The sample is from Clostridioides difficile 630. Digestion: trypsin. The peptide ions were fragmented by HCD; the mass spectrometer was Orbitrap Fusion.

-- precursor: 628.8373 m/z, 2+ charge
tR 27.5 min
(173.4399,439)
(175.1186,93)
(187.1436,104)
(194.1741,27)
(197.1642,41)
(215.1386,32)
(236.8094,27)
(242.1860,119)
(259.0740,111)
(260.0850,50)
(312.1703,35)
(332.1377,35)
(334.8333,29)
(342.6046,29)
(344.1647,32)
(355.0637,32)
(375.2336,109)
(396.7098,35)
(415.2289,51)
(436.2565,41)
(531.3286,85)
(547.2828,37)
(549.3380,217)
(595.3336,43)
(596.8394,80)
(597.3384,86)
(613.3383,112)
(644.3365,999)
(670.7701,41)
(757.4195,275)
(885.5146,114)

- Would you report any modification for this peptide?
  Yes, report cyclisation to pyroglutamate on the N-terminus and oxidation on M2.

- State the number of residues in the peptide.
  It has 11 residues.

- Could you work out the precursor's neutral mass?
  The calculation (m/z − 1.00728) × 2 returns 1255.660 Da.

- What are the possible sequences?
  #1 (-17.03)-QM(+15.99)IKLPGDTVR 99%

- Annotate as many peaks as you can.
  - y1, 175.1186
- internal-IK, 242.1860
- b2, 259.0740
- a3, 344.1647
- y3, 375.2336
- b4-CH4SO, 436.2565
- y5, 547.2828
- b5-CH4SO, 549.3380
- precursor-CH4SO++, 596.8394
- precursor-CH4SO++ iso1, 597.3384
- b5, 613.3383
- y6, 644.3365
- y7, 757.4195
- y8, 885.5146

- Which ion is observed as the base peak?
  The peak at m/z 644.3365 belongs to y6, i.e. the last 6 residues (PGDTVR), charge 1+.